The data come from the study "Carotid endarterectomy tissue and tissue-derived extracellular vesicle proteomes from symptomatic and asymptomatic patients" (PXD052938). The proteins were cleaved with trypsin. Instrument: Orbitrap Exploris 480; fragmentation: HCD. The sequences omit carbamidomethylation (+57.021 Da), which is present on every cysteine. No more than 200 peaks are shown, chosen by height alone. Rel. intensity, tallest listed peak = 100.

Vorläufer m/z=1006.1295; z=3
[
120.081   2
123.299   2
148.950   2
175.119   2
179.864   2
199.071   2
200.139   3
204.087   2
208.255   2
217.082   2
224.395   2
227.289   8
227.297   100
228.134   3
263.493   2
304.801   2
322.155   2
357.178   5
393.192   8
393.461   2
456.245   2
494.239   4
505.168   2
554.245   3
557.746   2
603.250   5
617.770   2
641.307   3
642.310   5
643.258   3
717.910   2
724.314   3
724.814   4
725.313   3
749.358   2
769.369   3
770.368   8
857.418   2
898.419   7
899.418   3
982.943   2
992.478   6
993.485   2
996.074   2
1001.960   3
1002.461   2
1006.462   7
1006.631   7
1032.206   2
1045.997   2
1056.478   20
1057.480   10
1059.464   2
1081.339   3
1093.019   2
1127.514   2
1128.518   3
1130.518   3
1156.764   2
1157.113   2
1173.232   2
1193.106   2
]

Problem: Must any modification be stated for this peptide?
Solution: Yes. To be listed: oxidation on M10 and oxidation on M25.

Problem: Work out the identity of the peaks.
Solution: 120.081 -> immonium F | 175.119 -> y1 | 200.139 -> a2 | 228.134 -> b2 | 322.155 -> y2 | 357.178 -> b3 | 393.192 -> y3 | 456.245 -> b4 | 494.239 -> y4 | 554.245 -> b5-NH3 | 641.307 -> y5 | 642.310 -> b6 | 769.369 -> y6 | 770.368 -> b7 | 898.419 -> b8 | 899.418 -> b8 isotope | 992.478 -> y9-CH4SO | 993.485 -> y9-CH4SO isotope | 1056.478 -> y9 | 1057.480 -> y9 isotope | 1127.514 -> y10 | 1128.518 -> y10 isotope

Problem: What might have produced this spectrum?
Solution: QVEVDAQQCM[+15.9949]LEILDTAGTEQFTAM[+15.9949]R
Confidence in the match: 99%

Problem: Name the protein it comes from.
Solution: Ras-related protein Rap-1b (RAP1B, P61224), residues 43 to 68; the same sequence is also encoded elsewhere (other genes: 1).

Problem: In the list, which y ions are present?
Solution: y1, y2, y3, y4, y5, y6, y9 and y10.